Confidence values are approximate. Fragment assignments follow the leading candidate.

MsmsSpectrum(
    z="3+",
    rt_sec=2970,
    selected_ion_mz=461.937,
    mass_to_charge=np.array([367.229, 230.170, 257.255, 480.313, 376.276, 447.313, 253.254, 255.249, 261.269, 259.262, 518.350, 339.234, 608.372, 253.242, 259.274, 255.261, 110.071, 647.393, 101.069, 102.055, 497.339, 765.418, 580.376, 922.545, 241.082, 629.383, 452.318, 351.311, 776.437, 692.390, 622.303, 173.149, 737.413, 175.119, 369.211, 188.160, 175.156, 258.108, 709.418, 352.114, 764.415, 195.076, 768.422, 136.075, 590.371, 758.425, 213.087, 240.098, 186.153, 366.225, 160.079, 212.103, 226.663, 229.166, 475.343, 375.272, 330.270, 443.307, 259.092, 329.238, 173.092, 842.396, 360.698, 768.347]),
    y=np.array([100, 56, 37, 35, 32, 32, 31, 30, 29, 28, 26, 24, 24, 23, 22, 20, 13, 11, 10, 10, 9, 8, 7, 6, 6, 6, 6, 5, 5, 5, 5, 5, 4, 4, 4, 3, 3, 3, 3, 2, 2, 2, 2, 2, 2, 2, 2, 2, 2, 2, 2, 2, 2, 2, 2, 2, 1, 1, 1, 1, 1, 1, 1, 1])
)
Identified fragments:
102.055 → imm. E
110.071 → imm. H
230.170 → cleaved tag
240.098 → QE-H2O internal
241.082 → EE-H2O internal
258.108 → QE internal
259.092 → EE internal
339.234 → a1
360.698 → b4-NH3++
367.229 → b1
369.211 → b4++
376.276 → y1
447.313 → y2
452.318 → a2
480.313 → b2
518.350 → y3
580.376 → a3
608.372 → b3
629.383 → y4-H2O
647.393 → y4
709.418 → a4
737.413 → b4
758.425 → y5-H2O
776.437 → y5
Suggested sequence: [TMT6plex]-HIQEEAAK[TMT6plex] - 99%
Formula: C55[13C]8H104N14[15N]2O18
Monoisotopic mass: 1382.7924 Da
Backbone bonds with an ion: 7 of 7
Source protein: threonine--tRNA ligase (MGAL_10B042601, A0A8B6C556)
Protein's organism: Mytilus galloprovincialis
Residues the ladder does not order: none

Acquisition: Species sampled: Mytilus galloprovincialis. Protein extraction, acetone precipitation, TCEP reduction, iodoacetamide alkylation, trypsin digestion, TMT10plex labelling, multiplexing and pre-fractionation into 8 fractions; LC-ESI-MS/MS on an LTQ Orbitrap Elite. Sample details: material: oocytes; multiplexed conditions: seawater control, DMSO 1.5 M, ethylene glycol 1.5 M, each cryoprotectant with flash freezing or monitored slow freezing; fraction: 3. Proteins were proteolysed with trypsin. Instrument: LTQ Orbitrap Elite.